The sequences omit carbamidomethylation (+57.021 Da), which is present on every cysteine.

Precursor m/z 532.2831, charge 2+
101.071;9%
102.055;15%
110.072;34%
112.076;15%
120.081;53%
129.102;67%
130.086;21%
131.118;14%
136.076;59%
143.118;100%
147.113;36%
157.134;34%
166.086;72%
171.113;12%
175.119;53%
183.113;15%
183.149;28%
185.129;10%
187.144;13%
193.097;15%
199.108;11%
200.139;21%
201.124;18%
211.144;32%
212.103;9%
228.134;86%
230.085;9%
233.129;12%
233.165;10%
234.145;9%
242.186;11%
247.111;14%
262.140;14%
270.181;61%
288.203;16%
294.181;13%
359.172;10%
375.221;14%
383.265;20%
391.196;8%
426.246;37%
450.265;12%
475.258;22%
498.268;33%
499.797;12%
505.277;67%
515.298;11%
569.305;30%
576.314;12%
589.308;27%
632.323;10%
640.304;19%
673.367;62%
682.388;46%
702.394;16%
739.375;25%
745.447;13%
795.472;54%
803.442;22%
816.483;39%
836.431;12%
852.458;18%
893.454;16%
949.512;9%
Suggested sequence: YPTLYPPGR, probable, 90%
Modifications: none; Elemental formula: C51H74N12O13; Intensity explained: 15%; Backbone bonds with an ion: 5 of 8; Protein match: Diacylglycerol lipase-beta (Daglb, Q91WC9); Species: Mus musculus; Order not fixed by the main ion series: Y1-P2, P6-G8
Peak annotations:
136.076  imm(Y)
175.119  y(1)
233.129  a(2)
426.246  y(4)
475.258  b(4)
589.308  y(5)
702.394  y(6)
803.442  y(7)

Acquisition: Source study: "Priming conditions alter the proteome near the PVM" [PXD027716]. The sample was obtained from Mus musculus. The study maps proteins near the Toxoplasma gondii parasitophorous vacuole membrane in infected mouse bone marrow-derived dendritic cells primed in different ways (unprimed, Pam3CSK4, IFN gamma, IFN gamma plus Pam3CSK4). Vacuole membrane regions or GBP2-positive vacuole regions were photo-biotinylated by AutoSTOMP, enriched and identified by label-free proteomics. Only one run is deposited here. The protease here was trypsin. Fragmentation was carried out by HCD, with Q Exactive HF as the instrument.